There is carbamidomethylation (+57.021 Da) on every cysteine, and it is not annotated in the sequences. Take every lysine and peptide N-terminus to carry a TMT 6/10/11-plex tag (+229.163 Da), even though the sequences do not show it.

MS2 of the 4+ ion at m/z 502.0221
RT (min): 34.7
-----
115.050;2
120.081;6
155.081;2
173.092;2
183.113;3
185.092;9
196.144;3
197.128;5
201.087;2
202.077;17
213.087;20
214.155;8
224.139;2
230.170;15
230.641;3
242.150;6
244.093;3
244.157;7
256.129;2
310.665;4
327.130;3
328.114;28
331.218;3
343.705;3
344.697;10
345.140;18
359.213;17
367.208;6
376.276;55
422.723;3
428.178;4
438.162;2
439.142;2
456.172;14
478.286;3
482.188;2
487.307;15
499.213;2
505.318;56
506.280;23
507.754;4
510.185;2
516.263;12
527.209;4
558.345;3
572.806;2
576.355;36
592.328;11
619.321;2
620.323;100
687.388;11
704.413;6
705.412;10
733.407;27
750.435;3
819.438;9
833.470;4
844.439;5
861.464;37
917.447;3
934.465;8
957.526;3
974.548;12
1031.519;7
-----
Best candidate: EFNIQIPDDQAEK (99%)
PTMs: only the fixed ones
Error: +1.2 ppm
Observed mass: 2004.059 Da
Fragment matches: immonium F = 120.081, int(AE-CO) = 173.092, int(PD-CO) = 185.092, int(AE) = 201.087, int(PD) = 213.087, int(IQ-CO) = 214.155, intact tag = 230.170, int(IQ) = 242.150, int(DQ) = 244.093, y2-H2O++ = 244.157, int(PDD) = 328.114, a1 = 331.218, y4-H2O++ = 343.705, b1 = 359.213, y1 = 376.276, int(PDDQ) = 456.172, a2 = 478.286, y2-H2O = 487.307, y2 = 505.318, b2 = 506.280, y7-NH3++ = 507.754, y7++ = 516.263, int(PDDQA) = 527.209, y3-H2O = 558.345, y8++ = 572.806, y3 = 576.355, a3 = 592.328, b3 = 620.323, y4-NH3 = 687.388, y4 = 704.413, a4 = 705.412, b4 = 733.407, y5 = 819.438, a5 = 833.470, b5-NH3 = 844.439, b5 = 861.464, y6-NH3 = 917.447, y6 = 934.465, b6-NH3 = 957.526, b6 = 974.548, y7 = 1031.519

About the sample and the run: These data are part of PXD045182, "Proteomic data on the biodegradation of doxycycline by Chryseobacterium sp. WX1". Taxon: Chryseobacterium sp. P567. Experimental condition: strain: WX1; material: cells; time: 24 h; medium: doxycycline degradation medium. Peptides were produced with trypsin as the protease. Instrument: Orbitrap Exploris 480 (fragmentation by HCD).